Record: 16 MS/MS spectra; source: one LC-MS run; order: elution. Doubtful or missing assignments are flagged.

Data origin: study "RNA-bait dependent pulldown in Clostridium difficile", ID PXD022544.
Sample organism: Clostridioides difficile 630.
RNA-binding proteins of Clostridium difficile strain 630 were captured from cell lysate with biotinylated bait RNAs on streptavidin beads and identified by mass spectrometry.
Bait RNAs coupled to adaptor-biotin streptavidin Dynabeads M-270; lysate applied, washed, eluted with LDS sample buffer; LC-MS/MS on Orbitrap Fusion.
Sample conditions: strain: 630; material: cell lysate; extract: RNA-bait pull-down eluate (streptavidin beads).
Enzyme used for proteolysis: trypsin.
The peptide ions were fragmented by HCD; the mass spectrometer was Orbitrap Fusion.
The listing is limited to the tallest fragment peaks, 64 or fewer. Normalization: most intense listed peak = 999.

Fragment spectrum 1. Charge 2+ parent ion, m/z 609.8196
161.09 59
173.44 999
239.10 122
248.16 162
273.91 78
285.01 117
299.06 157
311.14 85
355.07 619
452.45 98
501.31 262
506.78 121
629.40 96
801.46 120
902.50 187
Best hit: STQTGDKPGVTK (0.90)
Formula: C50H87N15O20; Precursor error: -0.4 ppm; Order not fixed by the main ion series: S1-Q3, G5-D6, P8-V10, T11-K12
Peak annotations:
248.16	y2
501.31	y5
629.40	y6
801.46	y8
902.50	y9
506.78	y10-H2O²⁺
161.09	a2

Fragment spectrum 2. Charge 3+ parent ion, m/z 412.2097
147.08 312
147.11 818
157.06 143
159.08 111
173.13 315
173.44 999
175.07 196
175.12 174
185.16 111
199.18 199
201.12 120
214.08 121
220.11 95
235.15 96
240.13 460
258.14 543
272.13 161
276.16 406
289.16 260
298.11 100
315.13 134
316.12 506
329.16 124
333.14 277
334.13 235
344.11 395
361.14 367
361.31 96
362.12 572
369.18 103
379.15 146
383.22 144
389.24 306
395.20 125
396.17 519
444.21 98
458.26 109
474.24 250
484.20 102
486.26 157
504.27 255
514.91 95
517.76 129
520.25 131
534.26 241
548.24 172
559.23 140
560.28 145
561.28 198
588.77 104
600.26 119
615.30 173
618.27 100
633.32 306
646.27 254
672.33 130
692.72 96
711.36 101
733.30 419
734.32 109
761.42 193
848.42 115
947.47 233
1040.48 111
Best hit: ISSGEKEDIEK (0.99)
Formula: C51H87N13O22; Precursor error: -1.3 ppm; Order not fixed by the main ion series: G4-E5
Peak annotations:
147.11	y1
276.16	y2
389.24	y3
504.27	y4
633.32	y5
761.42	y6
947.47	y8
474.24	y8²⁺
517.76	y9²⁺
561.28	y10²⁺
201.12	b2
258.14	y2-H2O
486.26	y4-H2O
615.30	y5-H2O
173.13	a2
361.14	internal-SSGE

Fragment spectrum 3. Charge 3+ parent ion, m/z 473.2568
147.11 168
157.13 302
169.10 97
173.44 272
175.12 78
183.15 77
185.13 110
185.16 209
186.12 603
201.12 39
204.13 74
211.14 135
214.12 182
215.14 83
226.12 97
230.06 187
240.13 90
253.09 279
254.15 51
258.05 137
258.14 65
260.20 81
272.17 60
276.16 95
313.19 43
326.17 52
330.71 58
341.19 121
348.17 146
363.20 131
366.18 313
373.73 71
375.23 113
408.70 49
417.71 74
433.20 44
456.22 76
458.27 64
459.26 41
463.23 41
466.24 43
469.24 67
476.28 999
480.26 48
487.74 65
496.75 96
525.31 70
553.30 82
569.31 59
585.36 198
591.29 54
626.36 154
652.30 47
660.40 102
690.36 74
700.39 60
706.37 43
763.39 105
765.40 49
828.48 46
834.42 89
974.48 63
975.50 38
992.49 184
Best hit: NVVIGTAGHIDHGK (0.99)
Formula: C61H100N20O19; Precursor error: +0.9 ppm; Order not fixed by the main ion series: N1-V2, G5-T6
Peak annotations:
147.11	y1
204.13	y2
341.19	y3
456.22	y4
569.31	y5
706.37	y6
763.39	y7
834.42	y8
417.71	y8²⁺
992.49	y10
496.75	y10²⁺
553.30	y11²⁺
214.12	b2
313.19	b3
276.16	y5-H2O²⁺
408.70	y8-H2O²⁺
974.48	y10-H2O
487.74	y10-H2O²⁺
186.12	a2
366.18	internal-HID

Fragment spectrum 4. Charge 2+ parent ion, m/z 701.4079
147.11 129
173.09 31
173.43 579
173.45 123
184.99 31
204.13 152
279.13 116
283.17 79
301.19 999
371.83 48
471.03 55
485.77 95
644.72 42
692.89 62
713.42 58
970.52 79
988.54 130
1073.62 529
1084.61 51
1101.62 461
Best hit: RKSVLESTSLPGK (0.90)
Formula: C60H108N18O20; Precursor error: +1.8 ppm; Order not fixed by the main ion series: R1-E6, S7-S9
Peak annotations:
147.11	y1
204.13	y2
301.19	y3
713.42	b6
988.54	b9
1101.62	b10
283.17	y3-H2O
970.52	b9-H2O
485.77	b9-H2O²⁺
1084.61	b10-NH3
1073.62	a10
692.89	parent-NH3²⁺

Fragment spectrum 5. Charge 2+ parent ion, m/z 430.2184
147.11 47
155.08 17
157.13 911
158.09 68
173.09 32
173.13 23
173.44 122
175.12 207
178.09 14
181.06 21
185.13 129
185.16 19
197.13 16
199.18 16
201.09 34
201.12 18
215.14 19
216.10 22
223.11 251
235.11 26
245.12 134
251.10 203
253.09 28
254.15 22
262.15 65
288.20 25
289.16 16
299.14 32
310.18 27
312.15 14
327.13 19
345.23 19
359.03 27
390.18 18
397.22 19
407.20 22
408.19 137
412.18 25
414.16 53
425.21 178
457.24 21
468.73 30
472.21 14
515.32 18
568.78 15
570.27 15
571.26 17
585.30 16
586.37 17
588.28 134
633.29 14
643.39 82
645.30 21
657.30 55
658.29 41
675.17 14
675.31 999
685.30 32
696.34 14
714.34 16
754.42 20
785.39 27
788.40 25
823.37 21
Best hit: AISYYSR (0.99)
Formula: C39H58N10O12; Precursor error: -1.5 ppm; Order not fixed by the main ion series: none
Peak annotations:
175.12	y1
262.15	y2
425.21	y3
588.28	y4
675.31	y5
788.40	y6
185.13	b2
158.09	y1-NH3
245.12	y2-NH3
407.20	y3-H2O
408.19	y3-NH3
570.27	y4-H2O
657.30	y5-H2O
658.29	y5-NH3
254.15	b3-H2O
157.13	a2
173.13	internal-IS-CO
201.12	internal-IS
223.11	internal-SY-CO
251.10	internal-SY
299.14	internal-YY-CO
327.13	internal-YY
414.16	internal-SYY

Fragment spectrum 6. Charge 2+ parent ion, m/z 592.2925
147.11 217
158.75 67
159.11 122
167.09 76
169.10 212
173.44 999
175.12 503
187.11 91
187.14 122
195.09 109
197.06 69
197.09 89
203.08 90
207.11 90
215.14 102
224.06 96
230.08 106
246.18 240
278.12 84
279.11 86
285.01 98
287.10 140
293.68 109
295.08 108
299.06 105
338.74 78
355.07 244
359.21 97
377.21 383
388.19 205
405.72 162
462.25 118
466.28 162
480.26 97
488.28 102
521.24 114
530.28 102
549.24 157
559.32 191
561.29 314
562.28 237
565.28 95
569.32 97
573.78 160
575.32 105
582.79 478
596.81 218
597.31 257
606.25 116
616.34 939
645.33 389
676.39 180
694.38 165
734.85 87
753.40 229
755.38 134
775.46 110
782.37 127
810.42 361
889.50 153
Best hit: M(ox)M(ox)NVTLTDVK (0.90)
Formula: C48H86N12O18S2; Precursor error: +6.8 ppm; Order not fixed by the main ion series: T5-L6, T7-D8
Peak annotations:
147.11	y1
246.18	y2
462.25	y4
676.39	y6
775.46	y7
889.50	y8
295.08	b2

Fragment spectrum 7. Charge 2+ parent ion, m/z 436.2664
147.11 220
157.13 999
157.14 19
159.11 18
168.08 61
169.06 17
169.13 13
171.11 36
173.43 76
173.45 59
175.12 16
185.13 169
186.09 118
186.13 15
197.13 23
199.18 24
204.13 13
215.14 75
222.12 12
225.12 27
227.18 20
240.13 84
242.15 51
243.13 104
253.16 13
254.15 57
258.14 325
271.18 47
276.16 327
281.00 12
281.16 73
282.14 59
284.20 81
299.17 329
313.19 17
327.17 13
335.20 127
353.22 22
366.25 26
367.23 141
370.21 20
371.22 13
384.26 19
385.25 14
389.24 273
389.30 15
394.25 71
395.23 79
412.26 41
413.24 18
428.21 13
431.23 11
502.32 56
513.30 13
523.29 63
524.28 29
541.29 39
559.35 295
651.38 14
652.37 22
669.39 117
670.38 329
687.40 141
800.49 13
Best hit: ALQGIIEK (0.99)
Formula: C39H70N10O12; Precursor error: +0.9 ppm; Order not fixed by the main ion series: none
Peak annotations:
147.11	y1
276.16	y2
389.24	y3
502.32	y4
559.35	y5
687.40	y6
800.49	y7
185.13	b2
313.19	b3
370.21	b4
258.14	y2-H2O
669.39	y6-H2O
670.38	y6-NH3
335.20	y6-H2O²⁺
157.13	a2
171.11	internal-GI
186.09	internal-QG
199.18	internal-II-CO
215.14	internal-IE-CO
225.12	internal-IE-H2O
227.18	internal-II
242.15	internal-LQ
243.13	internal-IE
284.20	internal-GII
299.17	internal-LQG
412.26	internal-LQGI
413.24	internal-GIIE

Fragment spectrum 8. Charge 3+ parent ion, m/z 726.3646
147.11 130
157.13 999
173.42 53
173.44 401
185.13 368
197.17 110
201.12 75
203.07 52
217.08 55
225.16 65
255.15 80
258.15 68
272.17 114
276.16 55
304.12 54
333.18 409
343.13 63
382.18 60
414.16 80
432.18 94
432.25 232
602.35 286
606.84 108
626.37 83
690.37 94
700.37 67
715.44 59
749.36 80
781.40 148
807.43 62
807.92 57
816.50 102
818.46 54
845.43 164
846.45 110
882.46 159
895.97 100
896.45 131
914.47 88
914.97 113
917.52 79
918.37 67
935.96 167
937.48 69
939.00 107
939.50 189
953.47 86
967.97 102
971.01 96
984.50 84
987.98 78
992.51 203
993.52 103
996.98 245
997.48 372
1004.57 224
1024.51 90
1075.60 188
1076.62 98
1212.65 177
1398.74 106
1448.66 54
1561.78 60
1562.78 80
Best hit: ALSDTGAYGEHASTTIGLVGEK (0.99)
Formula: C93H149N25O35; Precursor error: +3.3 ppm; Order not fixed by the main ion series: A1-L2, G6-A7, G9-E10, G17-L18
Peak annotations:
147.11	y1
276.16	y2
333.18	y3
432.25	y4
602.35	y6
715.44	y7
816.50	y8
917.52	y9
1004.57	y10
1075.60	y11
1212.65	y12
606.84	y12²⁺
1398.74	y14
1561.78	y15
781.40	y15²⁺
845.43	y17²⁺
895.97	y18²⁺
953.47	y19²⁺
996.98	y20²⁺
185.13	b2
258.15	y2-H2O
807.92	y16-H2O²⁺
987.98	y20-H2O²⁺
157.13	a2
201.12	internal-LS
203.07	internal-SD
217.08	internal-DT
304.12	internal-SDT
997.48	y20²⁺ iso1
1562.78	y15 iso1

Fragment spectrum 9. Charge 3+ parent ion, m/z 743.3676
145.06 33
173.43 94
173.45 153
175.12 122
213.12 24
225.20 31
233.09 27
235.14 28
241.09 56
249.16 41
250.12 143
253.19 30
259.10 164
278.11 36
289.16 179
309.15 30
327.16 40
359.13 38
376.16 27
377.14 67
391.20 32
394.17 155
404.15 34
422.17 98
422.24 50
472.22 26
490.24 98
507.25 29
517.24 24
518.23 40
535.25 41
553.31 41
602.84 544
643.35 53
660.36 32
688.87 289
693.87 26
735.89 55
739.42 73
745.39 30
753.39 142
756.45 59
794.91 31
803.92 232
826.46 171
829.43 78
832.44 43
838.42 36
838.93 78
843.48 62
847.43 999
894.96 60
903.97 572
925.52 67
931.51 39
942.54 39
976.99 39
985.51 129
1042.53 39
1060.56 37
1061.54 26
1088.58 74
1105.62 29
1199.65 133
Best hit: GSNYLSTEGDVYVSPSQIRR (0.99)
Formula: C95H150N28O34; Precursor error: -2.7 ppm; Order not fixed by the main ion series: G1-S2, P15-R19
Peak annotations:
175.12	y1
756.45	y6
843.48	y7
422.24	y7²⁺
942.54	y8
1105.62	y9
553.31	y9²⁺
602.84	y10²⁺
660.36	y11²⁺
688.87	y12²⁺
753.39	y13²⁺
803.92	y14²⁺
847.43	y15²⁺
903.97	y16²⁺
985.51	y17²⁺
1042.53	y18²⁺
145.06	b2
259.10	b3
422.17	b4
535.25	b5
739.42	y6-NH3
826.46	y7-NH3
925.52	y8-NH3
1088.58	y9-NH3
794.91	y14-H2O²⁺
838.42	y15-H2O²⁺
838.93	y15-NH3²⁺
894.96	y16-H2O²⁺
976.99	y17-NH3²⁺
241.09	b3-H2O
404.15	b4-H2O
517.24	b5-H2O
518.23	b5-NH3
394.17	a4
250.12	internal-NY-CO
278.11	internal-NY
391.20	internal-NYL

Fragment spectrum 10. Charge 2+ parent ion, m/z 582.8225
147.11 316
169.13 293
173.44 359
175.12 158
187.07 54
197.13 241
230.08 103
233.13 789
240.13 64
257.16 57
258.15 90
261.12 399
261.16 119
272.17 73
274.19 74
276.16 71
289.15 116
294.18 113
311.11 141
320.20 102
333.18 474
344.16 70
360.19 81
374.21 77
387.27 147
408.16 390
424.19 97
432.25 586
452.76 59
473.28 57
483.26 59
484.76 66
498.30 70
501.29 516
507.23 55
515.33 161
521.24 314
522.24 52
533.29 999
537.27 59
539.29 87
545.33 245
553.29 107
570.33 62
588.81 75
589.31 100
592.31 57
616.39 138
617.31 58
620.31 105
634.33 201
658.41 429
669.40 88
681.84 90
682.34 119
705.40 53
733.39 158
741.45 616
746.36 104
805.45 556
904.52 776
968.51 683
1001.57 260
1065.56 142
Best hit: VPYM(ox)LIVGEK (0.99)
Formula: C54H89N11O15S; Precursor error: +3.8 ppm; Order not fixed by the main ion series: none
Peak annotations:
147.11	y1
276.16	y2
333.18	y3
432.25	y4
545.33	y5
658.41	y6
805.45	y7
968.51	y8
484.76	y8²⁺
1065.56	y9
533.29	y9²⁺
197.13	b2
360.19	b3
507.23	b4
620.31	b5
733.39	b6
258.15	y2-H2O
741.45	y7-CH4SO
904.52	y8-CH4SO
452.76	y8-CH4SO²⁺
1001.57	y9-CH4SO
501.29	y9-CH4SO²⁺
669.40	b6-CH4SO
169.13	a2
592.31	a5
705.40	a6
187.07	internal-GE
233.13	internal-PY-CO
261.12	internal-PY
311.11	internal-YM(ox)
374.21	internal-M(ox)LI
408.16	internal-PYM(ox)
424.19	internal-YM(ox)L
473.28	internal-M(ox)LIV
521.24	internal-PYM(ox)L
537.27	internal-YM(ox)LI
634.33	internal-PYM(ox)LI

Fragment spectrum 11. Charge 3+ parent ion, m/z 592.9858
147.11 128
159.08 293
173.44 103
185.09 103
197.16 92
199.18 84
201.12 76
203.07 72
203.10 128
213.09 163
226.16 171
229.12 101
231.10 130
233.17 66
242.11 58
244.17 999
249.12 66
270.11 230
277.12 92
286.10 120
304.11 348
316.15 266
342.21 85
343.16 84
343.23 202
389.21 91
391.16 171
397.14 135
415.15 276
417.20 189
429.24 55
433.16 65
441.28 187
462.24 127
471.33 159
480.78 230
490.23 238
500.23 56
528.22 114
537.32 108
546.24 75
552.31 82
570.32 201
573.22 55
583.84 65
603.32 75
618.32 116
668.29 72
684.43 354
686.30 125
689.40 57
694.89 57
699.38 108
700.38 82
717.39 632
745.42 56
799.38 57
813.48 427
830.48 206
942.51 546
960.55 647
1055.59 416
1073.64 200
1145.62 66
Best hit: GTETSDLIFENVKVPK (0.99)
Formula: C79H129N19O27; Precursor error: +2.8 ppm; Order not fixed by the main ion series: G1-T2, S5-L7, E10-V12
Peak annotations:
147.11	y1
244.17	y2
343.23	y3
471.33	y4
813.48	y7
960.55	y8
480.78	y8²⁺
1073.64	y9
537.32	y9²⁺
694.89	y12²⁺
745.42	y13²⁺
159.08	b2
226.16	y2-H2O
270.11	b3-H2O
573.22	b6-H2O
686.30	b7-H2O
799.38	b8-H2O
286.10	internal-TSD-H2O
304.11	internal-TSD
316.15	internal-SDL
343.16	internal-ENV
391.16	internal-FEN
417.20	internal-TSDL
429.24	internal-SDLI
433.16	internal-ETSD
441.28	internal-NVKV
490.23	internal-FENV

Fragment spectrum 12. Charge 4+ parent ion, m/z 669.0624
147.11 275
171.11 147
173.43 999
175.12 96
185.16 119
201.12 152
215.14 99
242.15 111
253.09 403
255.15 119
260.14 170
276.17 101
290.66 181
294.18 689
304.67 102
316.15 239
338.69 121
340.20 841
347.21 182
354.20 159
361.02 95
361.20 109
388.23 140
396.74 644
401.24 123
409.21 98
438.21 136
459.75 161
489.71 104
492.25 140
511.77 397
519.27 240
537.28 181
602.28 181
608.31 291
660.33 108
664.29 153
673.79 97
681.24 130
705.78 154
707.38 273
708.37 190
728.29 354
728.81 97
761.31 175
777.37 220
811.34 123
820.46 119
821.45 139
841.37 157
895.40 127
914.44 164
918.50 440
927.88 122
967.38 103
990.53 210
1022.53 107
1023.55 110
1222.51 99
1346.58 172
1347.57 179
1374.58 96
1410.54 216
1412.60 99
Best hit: HDGKVAVLSDIQGMEDHLGDM(ox)DFK (0.99)
Formula: C113H177N31O40S2; Precursor error: -0.2 ppm; Order not fixed by the main ion series: H1-D2, G3-K4, S9-D10, I11-Q12, G13-M14, E15-D16, G19-M21
Peak annotations:
147.11	y1
294.18	y2
409.21	y3
728.29	y6
841.37	y7
489.71	y8²⁺
1222.51	y10
1410.54	y12
705.78	y12²⁺
253.09	b2
438.21	b4
537.28	b5
608.31	b6
707.38	b7
354.20	b7²⁺
820.46	b8
1022.53	b10
511.77	b10²⁺
276.17	y2-H2O
492.25	y4-CH4SO
664.29	y6-CH4SO
777.37	y7-CH4SO
914.44	y8-CH4SO
673.79	y12-CH4SO²⁺
761.31	y13-NH3²⁺
519.27	b5-H2O
260.14	b5-H2O²⁺
316.15	internal-LSD

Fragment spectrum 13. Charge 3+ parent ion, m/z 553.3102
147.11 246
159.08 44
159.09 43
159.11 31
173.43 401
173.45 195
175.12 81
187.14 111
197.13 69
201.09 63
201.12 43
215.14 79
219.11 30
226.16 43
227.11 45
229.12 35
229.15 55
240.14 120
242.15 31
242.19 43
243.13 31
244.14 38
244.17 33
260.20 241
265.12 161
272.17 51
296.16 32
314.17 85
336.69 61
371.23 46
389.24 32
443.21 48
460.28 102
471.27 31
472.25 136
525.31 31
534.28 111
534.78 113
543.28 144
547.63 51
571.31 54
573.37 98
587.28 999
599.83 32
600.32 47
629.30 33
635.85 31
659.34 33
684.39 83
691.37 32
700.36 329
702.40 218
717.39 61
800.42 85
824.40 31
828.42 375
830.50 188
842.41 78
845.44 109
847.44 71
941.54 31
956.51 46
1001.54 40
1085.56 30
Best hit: SRLDDIQKEIAELK (0.99)
Formula: C71H124N20O25; Precursor error: +2.5 ppm; Order not fixed by the main ion series: S1-R2, L3-D4
Peak annotations:
147.11	y1
260.20	y2
389.24	y3
460.28	y4
702.40	y6
830.50	y7
244.14	b2
472.25	b4
587.28	b5
700.36	b6
828.42	b7
956.51	b8
1085.56	b9
543.28	b9²⁺
599.83	b10²⁺
242.19	y2-H2O
371.23	y3-H2O
684.39	y6-H2O
941.54	y8-NH3
227.11	b2-NH3
534.28	b9-H2O²⁺
800.42	a7
547.63	parent-NH3³⁺
201.09	internal-AE
201.12	internal-LD-CO
215.14	internal-EI-CO
229.12	internal-LD
242.15	internal-IQ
243.13	internal-EI
296.16	internal-EIA-H2O
314.17	internal-EIA
443.21	internal-EIAE
534.78	b9-H2O²⁺ iso1
600.32	b10²⁺ iso1

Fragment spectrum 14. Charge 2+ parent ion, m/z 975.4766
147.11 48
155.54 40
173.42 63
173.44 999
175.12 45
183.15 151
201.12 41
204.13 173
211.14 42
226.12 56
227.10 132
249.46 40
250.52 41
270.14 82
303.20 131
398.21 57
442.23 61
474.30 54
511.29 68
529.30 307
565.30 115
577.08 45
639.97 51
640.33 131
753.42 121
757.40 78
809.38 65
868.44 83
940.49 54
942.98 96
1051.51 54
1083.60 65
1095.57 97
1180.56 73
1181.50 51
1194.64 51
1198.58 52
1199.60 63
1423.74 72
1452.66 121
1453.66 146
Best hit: STVPIGTNEEIEDYINR (0.90)
Formula: C83H132N22O32; Precursor error: +0.4 ppm; Order not fixed by the main ion series: S1-I5, G6-N8, E10-I11, E12-D13, Y14-N16
Peak annotations:
175.12	y1
565.30	y4
809.38	y6
1051.51	y8
1180.56	y9
1452.66	y12
270.14	b3-H2O
1453.66	y12 iso1

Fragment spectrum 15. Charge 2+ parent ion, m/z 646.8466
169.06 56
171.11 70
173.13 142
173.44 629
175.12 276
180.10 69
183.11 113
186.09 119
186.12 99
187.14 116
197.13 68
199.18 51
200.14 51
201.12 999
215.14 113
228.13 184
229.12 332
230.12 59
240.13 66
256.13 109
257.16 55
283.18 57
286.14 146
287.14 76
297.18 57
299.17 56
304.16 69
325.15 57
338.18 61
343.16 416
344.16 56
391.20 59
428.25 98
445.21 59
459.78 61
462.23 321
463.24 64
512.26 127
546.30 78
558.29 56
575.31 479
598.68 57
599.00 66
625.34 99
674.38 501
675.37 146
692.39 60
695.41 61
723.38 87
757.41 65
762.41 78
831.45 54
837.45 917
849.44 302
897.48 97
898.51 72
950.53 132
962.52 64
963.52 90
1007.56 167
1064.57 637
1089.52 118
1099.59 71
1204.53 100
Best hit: DLGGLYVIGTER (0.50); DIGGLYVIGTER (0.50)
The sequence fits with Ile and with Leu.
Peak annotations (best match):
175.12	y1
304.16	y2
462.23	y4
575.31	y5
674.38	y6
837.45	y7
950.53	y8
1007.56	y9
1064.57	y10
229.12	b2
286.14	b3
343.16	b4
831.45	b8
287.14	y2-NH3
445.21	y4-NH3
558.29	y5-NH3
325.15	b4-H2O
201.12	a2
171.11	internal-LG
228.13	internal-LGG
391.20	internal-GGLY

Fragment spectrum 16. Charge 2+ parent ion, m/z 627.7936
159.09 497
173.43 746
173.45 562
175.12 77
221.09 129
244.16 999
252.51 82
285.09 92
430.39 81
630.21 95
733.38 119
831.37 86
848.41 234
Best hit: YGWDFLNDPK (0.90)
Formula: C60H79N13O17; Precursor error: +0.8 ppm; Order not fixed by the main ion series: Y1-G2, F5-D8, P9-K10
Peak annotations:
244.16	y2
733.38	y6
848.41	y7
221.09	b2
831.37	y7-NH3
159.09	immonium W